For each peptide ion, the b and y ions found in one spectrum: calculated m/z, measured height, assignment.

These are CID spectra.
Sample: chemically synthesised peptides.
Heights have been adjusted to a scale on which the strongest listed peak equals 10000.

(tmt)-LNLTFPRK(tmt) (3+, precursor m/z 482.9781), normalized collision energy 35
552.840 / 10000 y(7)^2
671.429 / 9414 b(4)
376.276 / 8628 y(1)
570.381 / 5488 b(3)
315.218 / 5098 y(3)^2
457.297 / 4902 b(2)
536.329 / 4707 b(7)^2
818.497 / 4707 b(5)
343.254 / 2354 b(1)
439.276 / 1960 y(5)^2
388.753 / 1765 y(4)^2
495.819 / 1372 y(6)^2
629.430 / 1177 y(3)
188.642 / 980 y(1)^2
532.377 / 588 y(2)
776.498 / 392 y(4)
877.546 / 392 y(5)
266.692 / 196 y(2)^2
1104.673 / 196 y(7)

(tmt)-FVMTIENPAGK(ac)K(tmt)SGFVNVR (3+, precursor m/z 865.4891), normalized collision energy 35
765.951 / 10000 y(12)^2
1109.614 / 8198 y(18)^2
1060.080 / 7900 y(17)^2
822.973 / 6899 y(13)^2
950.522 / 5098 b(6)
994.560 / 4700 y(16)^2
1210.674 / 4700 b(18)^2
1064.565 / 4600 b(7)
708.395 / 3501 b(4)
377.239 / 3401 b(1)
778.421 / 3201 y(7)
909.023 / 3000 b(12)^2
887.494 / 2900 y(14)^2
607.348 / 2800 b(3)
476.307 / 2700 b(2)
821.479 / 2700 b(5)
1054.584 / 2100 b(15)^2
1161.618 / 2100 b(8)
952.539 / 1899 b(13)^2
681.906 / 1801 y(10)^2
691.389 / 1801 y(6)
1362.806 / 1801 y(10)
944.036 / 1700 y(15)^2
1135.678 / 1700 y(8)
653.396 / 1500 y(9)^2
1161.140 / 1400 b(17)^2
981.050 / 1200 b(14)^2
1104.119 / 1200 b(16)^2
1530.895 / 1200 y(12)
388.230 / 700 y(3)
568.343 / 700 y(8)^2
1232.655 / 600 b(9)
1305.784 / 600 y(9)
1433.843 / 600 y(11)
487.299 / 500 y(4)
634.367 / 500 y(5)
717.425 / 500 y(11)^2
1644.938 / 500 y(13)
1289.676 / 400 b(10)
1459.782 / 400 b(11)
274.187 / 200 y(2)
730.394 / 200 b(11)^2
1773.981 / 200 y(14)

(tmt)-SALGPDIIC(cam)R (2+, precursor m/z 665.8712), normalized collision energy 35
561.318 / 10000 y(4)
770.425 / 9502 b(6)
830.419 / 3201 y(7)
501.323 / 2500 b(3)
388.239 / 1899 b(2)
883.509 / 1899 b(7)
996.593 / 1899 b(8)
558.345 / 1500 b(4)
943.503 / 1400 y(8)
1014.540 / 1200 y(9)
773.397 / 1000 y(6)
317.202 / 900 b(1)
1156.623 / 800 b(9)
448.234 / 300 y(3)
335.150 / 200 y(2)
387.202 / 200 y(6)^2
676.345 / 100 y(5)

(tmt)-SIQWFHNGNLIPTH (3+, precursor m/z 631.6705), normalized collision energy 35
770.417 / 10000 b(11)^2
713.875 / 7402 b(10)^2
869.467 / 4099 b(13)^2
600.312 / 3201 b(8)^2
354.177 / 2700 y(3)
501.759 / 1899 y(9)^2
657.333 / 1700 b(9)^2
571.801 / 1500 b(7)^2
575.294 / 1500 y(10)^2
558.345 / 1100 b(3)
891.493 / 1100 b(5)
514.779 / 800 b(6)^2
430.286 / 700 b(2)
580.345 / 700 y(5)
744.424 / 700 b(4)
751.410 / 700 y(7)
865.453 / 700 y(8)
376.208 / 500 y(7)^2
467.261 / 400 y(4)
257.124 / 300 y(2)
694.388 / 300 y(6)
1002.512 / 300 y(9)
668.333 / 200 y(11)^2
788.905 / 200 y(13)^2
1028.552 / 200 b(6)
317.202 / 100 b(1)
433.230 / 100 y(8)^2
732.363 / 100 y(12)^2
818.943 / 100 b(12)^2

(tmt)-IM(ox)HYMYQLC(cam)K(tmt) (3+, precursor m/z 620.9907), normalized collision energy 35
606.791 / 10000 b(7)^2
536.306 / 7700 y(2)
649.390 / 6099 y(3)
663.333 / 4900 b(8)^2
461.230 / 3899 b(5)^2
542.761 / 3301 b(6)^2
395.710 / 3000 b(4)^2
376.276 / 2000 y(1)
777.449 / 1801 y(4)
940.512 / 1400 y(5)
627.349 / 1100 b(3)
921.452 / 1000 b(5)
743.348 / 800 b(9)^2
1084.516 / 800 b(6)
470.760 / 700 y(5)^2
790.412 / 700 b(4)
314.178 / 400 b(3)^2
490.290 / 400 b(2)
1071.553 / 400 y(6)
268.657 / 300 y(2)^2
389.228 / 300 y(4)^2
325.199 / 200 y(3)^2
759.859 / 200 y(9)^2
1212.574 / 200 b(7)

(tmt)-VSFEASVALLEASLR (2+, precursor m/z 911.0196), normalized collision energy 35
1492.801 / 10000 y(14)
1129.658 / 8901 y(11)
692.382 / 7598 b(4)
1020.556 / 6699 b(8)
872.520 / 5400 y(8)
850.451 / 4800 b(6)
1058.620 / 4800 y(10)
1133.640 / 4700 b(9)
763.419 / 4299 b(5)
1258.700 / 4299 y(12)
446.272 / 4199 y(4)
416.271 / 3401 b(2)
329.239 / 3201 b(1)
949.519 / 3101 b(7)
1375.767 / 2800 b(11)
1405.769 / 2700 y(13)
801.483 / 2600 y(7)
971.588 / 2600 y(9)
1246.724 / 2300 b(10)
688.399 / 2200 y(6)
563.339 / 2100 b(3)
575.315 / 1200 y(5)
1446.804 / 900 b(12)
1533.836 / 400 b(13)
1646.920 / 400 b(14)
375.235 / 300 y(3)
746.904 / 200 y(14)^2
288.203 / 100 y(2)
401.245 / 100 y(7)^2
703.388 / 100 y(13)^2

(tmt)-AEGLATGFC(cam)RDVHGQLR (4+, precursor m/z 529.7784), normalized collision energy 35
704.348 / 10000 b(11)^2
355.209 / 6201 y(6)^2
672.833 / 3301 y(11)^2
473.283 / 2800 y(4)
723.357 / 2600 y(12)^2
305.675 / 2100 y(5)^2
482.574 / 1801 y(12)^3
600.355 / 1801 b(4)
506.253 / 1200 y(13)^3
671.393 / 1200 b(5)
753.882 / 1200 b(12)^2
487.271 / 1100 b(3)
758.875 / 1000 y(13)^2
644.322 / 900 y(10)^2
237.145 / 700 y(4)^2
570.788 / 500 y(9)^2
610.342 / 400 y(5)
430.250 / 300 b(2)
448.891 / 300 y(11)^3
416.262 / 200 y(3)
548.610 / 200 b(13)^3
567.617 / 100 b(14)^3
647.998 / 100 b(16)^3
772.440 / 100 b(6)
829.462 / 100 b(7)

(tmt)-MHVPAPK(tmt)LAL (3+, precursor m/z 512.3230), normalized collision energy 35
597.338 / 10000 b(3)
469.815 / 9850 y(7)^2
383.218 / 4309 b(5)^2
498.270 / 3847 b(2)
770.534 / 3693 y(5)
385.771 / 2923 y(5)^2
299.173 / 1538 b(3)^2
765.428 / 1231 b(5)
938.624 / 1231 y(7)
347.699 / 923 b(4)^2
610.373 / 769 b(7)^2
519.350 / 462 y(8)^2
841.571 / 462 y(6)
249.638 / 308 b(2)^2
361.211 / 308 b(1)
431.744 / 154 b(6)^2
673.481 / 154 y(4)
702.434 / 154 b(9)^2

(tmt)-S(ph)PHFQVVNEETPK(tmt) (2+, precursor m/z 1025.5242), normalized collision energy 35
473.328 / 10000 y(2)
1653.880 / 6401 y(12)
946.504 / 4600 y(6)
827.444 / 2900 y(12)^2
376.276 / 2800 y(1)
397.169 / 2700 b(1)
574.376 / 2400 y(3)
1272.700 / 2400 y(9)
1045.573 / 2200 y(7)
1144.641 / 2200 y(8)
1476.672 / 2100 b(10)
906.407 / 2000 b(5)
703.419 / 1899 y(4)
1419.768 / 1801 y(10)
778.349 / 1700 b(4)
1104.544 / 1700 b(7)
832.461 / 1600 y(5)
837.890 / 1400 b(12)^2
1005.476 / 1300 b(6)
1347.630 / 1200 b(9)
631.280 / 700 b(3)
1577.720 / 700 b(11)
789.364 / 400 b(11)^2
636.854 / 300 y(9)^2
1218.587 / 300 b(8)
503.241 / 200 b(6)^2
710.388 / 200 y(10)^2
738.840 / 200 b(10)^2
1556.827 / 200 y(11)
572.824 / 100 y(8)^2
1674.773 / 100 b(12)